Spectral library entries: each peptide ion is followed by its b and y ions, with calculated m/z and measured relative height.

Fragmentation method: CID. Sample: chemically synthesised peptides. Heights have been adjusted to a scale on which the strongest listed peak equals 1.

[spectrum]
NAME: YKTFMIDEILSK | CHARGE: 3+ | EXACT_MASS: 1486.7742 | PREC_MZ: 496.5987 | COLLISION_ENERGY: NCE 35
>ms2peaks
147.113  0.01 y1
174.118  0.01 y3^2+
197.110  0.01 b3^2+
230.660  0.02 y4^2+
234.145  0.09 y2
292.166  0.05 b2
295.181  0.02 y5^2+
336.165  0.14 b5^2+
347.229  0.15 y3
352.695  0.16 y6^2+
392.707  0.39 b6^2+
393.213  0.39 b3
409.237  0.24 y7^2+
450.220  0.28 b7^2+
460.313  0.18 y4
474.757  0.10 y8^2+
514.742  0.05 b8^2+
540.282  0.07 b4
548.291  0.21 y9^2+
571.284  0.10 b9^2+
589.356  0.21 y5
598.815  0.08 y10^2+
627.826  0.08 b10^2+
662.863  0.05 y11^2+
671.322  0.53 b5
671.342  0.53 b11^2+
704.383  1.00 y6
784.406  0.13 b6
817.467  0.25 y7
899.433  0.02 b7
948.507  0.01 y8
1028.476  0.03 b8
1095.575  0.01 y9
1141.560  0.02 b9
1196.623  0.01 y10

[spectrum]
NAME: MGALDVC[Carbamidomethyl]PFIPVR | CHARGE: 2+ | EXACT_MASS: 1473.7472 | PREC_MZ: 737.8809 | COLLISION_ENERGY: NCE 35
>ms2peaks
260.106  0.09 b3
274.187  0.01 y2
371.240  1.00 y3
373.190  0.04 b4
484.324  0.09 y4
488.217  0.16 b5
494.276  0.02 y8^2+
587.286  0.24 b6
608.331  0.06 y10^2+
631.393  0.06 y5
643.850  0.02 y11^2+
672.361  0.02 y12^2+
728.445  0.86 y6
747.316  0.09 b7
844.369  0.01 b8
888.476  0.94 y7
987.544  0.35 y8
991.438  0.08 b9
1102.571  0.34 y9
1104.522  0.85 b10
1201.574  0.01 b11
1215.655  0.05 y10
1286.693  0.01 y11
1300.643  0.05 b12
1343.714  0.01 y12

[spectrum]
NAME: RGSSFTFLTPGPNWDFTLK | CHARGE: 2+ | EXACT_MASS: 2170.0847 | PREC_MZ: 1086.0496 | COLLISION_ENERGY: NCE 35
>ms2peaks
361.245  0.03 y3
388.194  0.01 b4
508.313  0.13 y4
535.262  0.03 b5
547.785  0.01 b10^2+
576.296  0.01 b11^2+
623.340  0.03 y5
636.310  0.04 b6
638.322  0.01 y11^2+
768.398  0.03 y13^2+
774.883  0.01 b14^2+
783.378  0.09 b7
809.419  0.06 y6
832.397  0.02 b15^2+
892.456  0.01 y15^2+
896.462  0.38 b8
905.931  0.02 b16^2+
923.462  0.03 y7
935.972  0.01 y16^2+
956.455  0.03 b17^2+
979.488  0.19 y17^2+
997.510  1.00 b9
1007.999  0.04 y18^2+
1012.997  0.03 b18^2+
1020.515  0.05 y8
1077.536  0.25 y9
1094.563  0.02 b10
1151.584  0.08 b11
1174.589  0.62 y10
1248.637  0.02 b12
1275.637  0.13 y11
1362.680  0.03 b13
1388.721  0.04 y12
1535.789  0.02 y13
1548.759  0.07 b14
1636.837  0.02 y14
1663.786  0.20 b15
1783.905  0.01 y15
1810.855  0.07 b16
1870.937  0.01 y16
1911.902  0.03 b17
1957.969  0.01 y17